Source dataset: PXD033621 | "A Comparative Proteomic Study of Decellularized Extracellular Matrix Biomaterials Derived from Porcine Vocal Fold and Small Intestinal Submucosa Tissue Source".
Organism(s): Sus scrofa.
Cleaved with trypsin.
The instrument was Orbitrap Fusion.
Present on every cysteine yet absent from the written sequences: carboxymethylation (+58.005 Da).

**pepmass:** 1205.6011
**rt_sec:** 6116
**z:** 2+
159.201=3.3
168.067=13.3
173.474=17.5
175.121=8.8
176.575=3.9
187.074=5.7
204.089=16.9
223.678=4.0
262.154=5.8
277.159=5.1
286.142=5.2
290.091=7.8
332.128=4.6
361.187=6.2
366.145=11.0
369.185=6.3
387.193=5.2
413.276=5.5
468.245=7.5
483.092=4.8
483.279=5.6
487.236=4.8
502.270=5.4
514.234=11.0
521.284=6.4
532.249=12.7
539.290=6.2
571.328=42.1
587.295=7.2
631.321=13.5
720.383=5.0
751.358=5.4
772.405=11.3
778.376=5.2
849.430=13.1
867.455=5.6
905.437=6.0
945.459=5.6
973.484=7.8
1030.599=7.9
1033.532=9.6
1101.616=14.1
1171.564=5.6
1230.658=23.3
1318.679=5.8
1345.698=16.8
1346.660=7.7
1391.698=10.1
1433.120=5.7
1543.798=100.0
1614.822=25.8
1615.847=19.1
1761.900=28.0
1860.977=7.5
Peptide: EGVYTVFAPTN(+0.98)EAFQALPLGER (95%)
Modifications: deamidation on N11
Molecular formula: C110H164N26O35
Calculated mass: 2409.1852 Da
Mass error: +1.0 ppm
Matched intensity: 56%
Cleavages seen: 13 of 21
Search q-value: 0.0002
Ion assignments:
y(1) 175.121
y(3) 361.187
y(5) 571.328
y(9) 1030.599
y(10) 1101.616
y(11) 1230.658
y(12) 1345.698
y(14) 1543.798
y(14) 2+ 772.405
y(15) 1614.822
y(16) 1761.900
y(17) 1860.977
b(2) 187.074
b(3) 286.142
b(5)-H2O 532.249
b(6)-H2O 631.321
b(7)-H2O 778.376
b(8)-H2O 849.430